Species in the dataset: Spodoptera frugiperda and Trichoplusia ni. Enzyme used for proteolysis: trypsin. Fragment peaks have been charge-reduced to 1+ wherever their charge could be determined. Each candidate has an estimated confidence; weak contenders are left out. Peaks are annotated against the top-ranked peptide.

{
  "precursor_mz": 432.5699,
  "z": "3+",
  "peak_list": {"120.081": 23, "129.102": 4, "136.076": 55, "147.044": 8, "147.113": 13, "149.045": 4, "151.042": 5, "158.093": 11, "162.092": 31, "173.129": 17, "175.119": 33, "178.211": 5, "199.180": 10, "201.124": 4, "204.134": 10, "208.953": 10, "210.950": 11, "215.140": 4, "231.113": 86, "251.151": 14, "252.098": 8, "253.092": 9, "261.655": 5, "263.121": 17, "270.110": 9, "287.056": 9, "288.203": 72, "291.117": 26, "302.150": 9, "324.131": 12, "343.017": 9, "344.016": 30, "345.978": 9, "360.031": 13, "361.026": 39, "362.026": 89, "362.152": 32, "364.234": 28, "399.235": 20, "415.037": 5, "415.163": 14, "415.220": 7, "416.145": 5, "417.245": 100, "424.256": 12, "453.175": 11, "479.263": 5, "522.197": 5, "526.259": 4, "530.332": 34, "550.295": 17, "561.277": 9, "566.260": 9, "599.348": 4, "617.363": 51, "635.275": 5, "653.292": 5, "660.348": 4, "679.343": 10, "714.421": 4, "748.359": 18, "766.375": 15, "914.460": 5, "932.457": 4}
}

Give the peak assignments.
417.245: y3, 288.203: y2, 617.363: y5, 530.332: y4, 175.119: y1, 364.234: b3, 399.235: y3-H2O, 748.359: b7-H2O, 550.295: b5, 766.375: b7, 324.131: internal HN(+0.98)A, 453.175: internal HN(+0.98)AE, 158.093: y1-NH3, 679.343: b6, 199.180: a2, 479.263: b4, 914.460: y8-H2O, 599.348: y5-H2O, 526.259: y9-H2O++

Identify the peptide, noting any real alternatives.
ILHN(+0.98)AESLELR
Confidence: 98%

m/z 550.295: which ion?
At m/z 550.295 the ion is b5, which denotes the first 5 residues (ILHNA), charge 1+.

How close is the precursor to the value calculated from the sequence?
Error in ppm: -0.2 (calculated m/z 432.5700).

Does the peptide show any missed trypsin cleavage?
None.